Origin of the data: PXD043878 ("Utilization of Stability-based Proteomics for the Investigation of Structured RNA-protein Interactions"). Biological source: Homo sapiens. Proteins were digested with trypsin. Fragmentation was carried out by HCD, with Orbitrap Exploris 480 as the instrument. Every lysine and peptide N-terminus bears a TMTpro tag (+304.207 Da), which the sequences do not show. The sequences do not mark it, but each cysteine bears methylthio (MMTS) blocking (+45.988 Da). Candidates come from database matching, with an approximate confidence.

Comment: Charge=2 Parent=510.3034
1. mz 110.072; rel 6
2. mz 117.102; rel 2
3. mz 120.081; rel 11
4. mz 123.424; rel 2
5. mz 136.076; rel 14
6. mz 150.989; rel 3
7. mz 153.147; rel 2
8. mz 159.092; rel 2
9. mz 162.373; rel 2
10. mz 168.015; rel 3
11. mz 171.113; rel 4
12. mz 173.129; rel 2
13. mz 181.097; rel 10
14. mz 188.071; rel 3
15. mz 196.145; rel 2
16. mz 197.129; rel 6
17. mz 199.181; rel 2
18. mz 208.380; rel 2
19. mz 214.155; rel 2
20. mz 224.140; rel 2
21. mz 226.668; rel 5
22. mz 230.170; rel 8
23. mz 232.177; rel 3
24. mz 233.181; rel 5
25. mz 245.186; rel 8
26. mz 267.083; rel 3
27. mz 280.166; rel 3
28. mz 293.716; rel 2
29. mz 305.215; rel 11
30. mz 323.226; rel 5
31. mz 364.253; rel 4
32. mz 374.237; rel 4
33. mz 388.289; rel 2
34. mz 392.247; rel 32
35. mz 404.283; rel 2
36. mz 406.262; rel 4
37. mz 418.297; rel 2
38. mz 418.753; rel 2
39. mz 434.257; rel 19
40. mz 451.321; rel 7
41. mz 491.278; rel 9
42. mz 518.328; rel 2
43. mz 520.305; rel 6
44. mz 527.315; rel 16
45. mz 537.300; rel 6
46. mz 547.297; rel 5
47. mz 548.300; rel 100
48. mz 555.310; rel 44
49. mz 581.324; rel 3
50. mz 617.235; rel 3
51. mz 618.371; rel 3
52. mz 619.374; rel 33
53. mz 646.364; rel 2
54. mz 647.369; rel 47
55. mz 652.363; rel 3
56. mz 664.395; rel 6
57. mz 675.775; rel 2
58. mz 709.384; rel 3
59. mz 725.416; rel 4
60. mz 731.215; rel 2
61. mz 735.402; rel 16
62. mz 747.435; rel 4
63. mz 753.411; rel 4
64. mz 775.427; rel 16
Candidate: EGGVQLL
Est. probability: 80%
Matched peaks:
b3: 548.30
b4: 647.37
a4: 619.37
b1: 434.26
b5: 775.43
intact tag: 305.22
b2: 491.28
y2: 245.19
a3: 520.31
a5: 747.44
a1: 406.26